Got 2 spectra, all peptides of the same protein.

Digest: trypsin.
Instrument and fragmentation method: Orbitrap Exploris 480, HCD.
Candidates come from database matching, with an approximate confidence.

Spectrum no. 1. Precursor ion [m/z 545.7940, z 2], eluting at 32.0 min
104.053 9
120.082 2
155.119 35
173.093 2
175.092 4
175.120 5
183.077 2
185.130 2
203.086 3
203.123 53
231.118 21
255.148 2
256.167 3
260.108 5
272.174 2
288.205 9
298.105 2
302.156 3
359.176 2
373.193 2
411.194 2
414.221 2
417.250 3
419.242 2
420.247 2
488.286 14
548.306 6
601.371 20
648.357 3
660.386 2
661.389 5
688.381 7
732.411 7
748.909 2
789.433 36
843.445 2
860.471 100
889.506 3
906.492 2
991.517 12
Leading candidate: VMAGMLAELR
Confidence in the match: 99%
Interpreted peaks: 104.053 -> imm. M, 175.092 -> int. MA-CO, 175.120 -> y1, 185.130 -> int. LA, 203.086 -> int. MA, 203.123 -> a2, 231.118 -> b2, 260.108 -> int. MAG, 288.205 -> y2, 302.156 -> b3, 359.176 -> b4, 373.193 -> int. AGML, 417.250 -> y3, 488.286 -> y4, 601.371 -> y5, 732.411 -> y6, 789.433 -> y7, 843.445 -> y8-NH3, 860.471 -> y8, 991.517 -> y9

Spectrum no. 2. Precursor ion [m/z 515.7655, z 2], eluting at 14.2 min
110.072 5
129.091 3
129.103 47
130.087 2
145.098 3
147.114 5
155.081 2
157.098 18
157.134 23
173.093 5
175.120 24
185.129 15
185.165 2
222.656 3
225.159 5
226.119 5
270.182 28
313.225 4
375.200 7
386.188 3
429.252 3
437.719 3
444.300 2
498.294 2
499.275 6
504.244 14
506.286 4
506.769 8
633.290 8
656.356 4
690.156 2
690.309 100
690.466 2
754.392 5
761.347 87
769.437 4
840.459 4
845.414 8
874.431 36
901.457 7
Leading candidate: GVLAGEEAER
Confidence in the match: 99%
Interpreted peaks: 129.103 -> a2, 157.098 -> b2, 157.134 -> int. LA-CO, 175.120 -> y1, 185.129 -> int. LA, 270.182 -> b3, 375.200 -> y3, 437.719 -> y8++, 504.244 -> y4, 633.290 -> y5, 690.309 -> y6, 761.347 -> y7, 874.431 -> y8

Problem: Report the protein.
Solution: Argininosuccinate lyase (argH, A0A4V0YQY8, Solidesulfovibrio carbinolicus).

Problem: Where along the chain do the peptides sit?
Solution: GVLAGEEAER (50-59), VMAGMLAELR (342-351).

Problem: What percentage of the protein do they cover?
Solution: Coverage = 20/460 residues = 4%.